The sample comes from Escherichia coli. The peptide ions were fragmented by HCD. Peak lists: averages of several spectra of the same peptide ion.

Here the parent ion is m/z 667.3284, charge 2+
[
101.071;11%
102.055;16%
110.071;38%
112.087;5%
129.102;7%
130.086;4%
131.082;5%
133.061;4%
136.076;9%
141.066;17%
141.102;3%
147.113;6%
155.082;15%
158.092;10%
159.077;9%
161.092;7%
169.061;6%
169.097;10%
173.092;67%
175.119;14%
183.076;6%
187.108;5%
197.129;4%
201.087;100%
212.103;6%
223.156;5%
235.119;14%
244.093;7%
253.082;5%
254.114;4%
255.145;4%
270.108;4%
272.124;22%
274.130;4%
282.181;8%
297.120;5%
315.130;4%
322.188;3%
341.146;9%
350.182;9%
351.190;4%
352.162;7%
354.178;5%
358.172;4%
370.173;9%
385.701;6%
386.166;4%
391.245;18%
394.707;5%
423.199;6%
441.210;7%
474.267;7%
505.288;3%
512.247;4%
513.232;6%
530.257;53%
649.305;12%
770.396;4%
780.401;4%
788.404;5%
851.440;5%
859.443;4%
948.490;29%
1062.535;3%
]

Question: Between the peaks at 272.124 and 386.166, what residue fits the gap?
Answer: The match is asparagine (N): gap 114.042, residue mass 114.043.

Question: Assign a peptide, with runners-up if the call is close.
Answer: {"AEANPALHPGQSAA": "99%"}

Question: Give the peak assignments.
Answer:
161.092	y2
530.257	y6
780.401	y8
851.440	y9
948.490	y10
1062.535	y11
201.087	b2
272.124	b3
386.166	b4
358.172	y4-H2O
512.247	y6-H2O
513.232	y6-NH3
183.076	b2-H2O
254.114	b3-H2O
173.092	a2
131.082	SA-CO internal
141.066	SA-H2O internal
141.102	PA-CO internal
155.082	PG internal
159.077	SA internal
169.097	PA internal
212.103	NP internal
235.119	HP internal
282.181	PAL internal
297.120	EAN-H2O internal
315.130	EAN internal
322.188	ALH internal
354.178	ANPA internal
370.173	PGQS internal
441.210	PGQSA internal
101.071	imm(Q)
102.055	imm(E)
110.071	imm(H)

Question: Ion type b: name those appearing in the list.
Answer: b2, b3 and b4.

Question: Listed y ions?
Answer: y2, y6, y8, y9, y10 and y11.

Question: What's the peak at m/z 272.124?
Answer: The peak at m/z 272.124 is b3: the first 3 residues (AEA), charge 1+.

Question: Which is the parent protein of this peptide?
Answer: Phenylalanine--tRNA ligase beta subunit (pheT, P07395), residues 638 to 651.